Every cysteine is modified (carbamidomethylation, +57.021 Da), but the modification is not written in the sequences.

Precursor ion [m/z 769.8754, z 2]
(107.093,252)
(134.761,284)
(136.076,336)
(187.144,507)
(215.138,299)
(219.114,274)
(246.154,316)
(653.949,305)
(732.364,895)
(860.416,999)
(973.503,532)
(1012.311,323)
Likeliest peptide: SSIDYIQSGNIDAR 0.90
Mods: none
Formula: C64H103N19O25
Calculated monoisotopic mass: 1537.7372 Da
Explained intensity: 58%
Bond coverage: 4 of 13
Protein: Adhesin domain-containing protein (SAMN05444388_115105, A0A1M5V2C2)
Position in protein: 178-191
Protein's organism: Flavobacterium johnsoniae
Neutral mass: 1537.736 Da
Specificity: one end was not made by the enzyme
Order not shown by the fragments: S1-Y5, S8-D12, A13-R14
Explained peaks:
| m/z | ion |
|---|---|
| 246.154 | y2 +AR |
| 732.364 | y7 |
| 860.416 | y8 +Q |
| 973.503 | y9 +I |
| 136.076 | imm. Y |

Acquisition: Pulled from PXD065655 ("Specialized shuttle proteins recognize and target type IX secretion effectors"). Sample: Flavobacterium johnsoniae. Sample details: strain: CJ1827 (streptomycin-resistant derivative of ATCC 17061); material: cell lysate; medium: Casitone Yeast Extract (CYE); extract: anti-GFP co-immunoprecipitation after DSSO cross-linking. Proteolysis: trypsin. The spectra were recorded on Q Exactive Plus. Fragments with a clear isotope pattern were recalculated as singly charged ions.